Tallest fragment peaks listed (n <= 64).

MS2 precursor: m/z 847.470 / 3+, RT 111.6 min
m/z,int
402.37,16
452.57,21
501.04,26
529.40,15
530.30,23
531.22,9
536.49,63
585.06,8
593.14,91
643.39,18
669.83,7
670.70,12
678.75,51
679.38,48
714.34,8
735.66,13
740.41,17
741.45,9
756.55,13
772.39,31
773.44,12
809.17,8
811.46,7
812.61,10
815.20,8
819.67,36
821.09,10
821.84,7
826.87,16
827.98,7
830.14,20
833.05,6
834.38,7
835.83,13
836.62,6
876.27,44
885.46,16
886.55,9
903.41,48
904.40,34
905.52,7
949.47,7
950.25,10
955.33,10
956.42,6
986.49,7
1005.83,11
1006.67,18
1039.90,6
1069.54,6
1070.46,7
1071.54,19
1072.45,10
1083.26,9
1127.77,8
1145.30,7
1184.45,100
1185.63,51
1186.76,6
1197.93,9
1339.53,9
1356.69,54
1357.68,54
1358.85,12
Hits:
#1 [TMT6plex]-VSLPNYPAIPSDATLEIQNLR	0.99
Intensity explained: 45%
Bond coverage: 10 of 20
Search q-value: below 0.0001
From protein: Aggrecan core protein (Acan, Q61282)
Location: 104-124
Neutral mass: 2539.388 Da
Peak labels: b8++ = 536.49, y12 = 1356.69, y12 iso1 = 1357.68, y12++ = 678.75, b6 = 903.41, y15++ = 819.67, b6 iso1 = 904.40, y6 = 772.39, y4 = 530.30, b8 = 1071.54, y5 = 643.39, y18++ = 1006.67, b5 = 740.41, y7 = 885.46, b3 or y9++ = 529.40, y13++ = 735.66, y6 iso1 = 773.44, b8 iso1 = 1072.45, b5 iso1 = 741.45, y4 iso1 = 531.22, y7 iso1 = 886.55, y12-H2O++ = 669.83, y8 = 986.49

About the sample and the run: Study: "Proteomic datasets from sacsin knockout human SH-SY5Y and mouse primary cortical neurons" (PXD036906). The sample is from Mus musculus. Cleavage enzyme: trypsin. Fragmentation was done with CID. MS2 resolution: low (0.5 m/z tolerance).